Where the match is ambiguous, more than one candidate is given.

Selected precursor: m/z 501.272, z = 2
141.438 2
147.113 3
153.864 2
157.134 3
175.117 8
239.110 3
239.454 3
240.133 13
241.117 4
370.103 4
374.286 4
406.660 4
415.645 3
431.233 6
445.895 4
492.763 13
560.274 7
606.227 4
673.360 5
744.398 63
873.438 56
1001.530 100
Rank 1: KEALEQQR
Reliability: 0.99
Close rivals: none
Modified residues: none; Chemical formula: C41H72N14O15; Share of listed intensity explained: 88%; Protein: SWI/SNF complex subunit SMARCC1 (SMARCC1, Q92922); Protein's organism: Homo sapiens; Neutral mass: 1000.529 Da
Matched peaks: y1+ (175.12); b2-H2O+ (240.13); b2-NH3+ (241.12); y3+ (431.23); p-NH3++ (492.76); y4+ (560.27); y5+ (673.36); y6+ (744.40); y7+ (873.44); p+ (1001.53)

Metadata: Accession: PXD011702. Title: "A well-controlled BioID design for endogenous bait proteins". This sample is of Homo sapiens origin. Sample details: strain: HCT116; material: cells; treatment: doxorubicin and biotin; dose: doxorubicin 1 µM; biotin 50 µM; time: 24 h; medium: McCoy's 5A with dialyzed FBS; extract: streptavidin enrichment of biotinylated proteins. The protease used was trypsin. Acquired on Q Exactive. These are deconvoluted peaks, so an ion of higher charge, the precursor included, can appear at its 1+ m/z.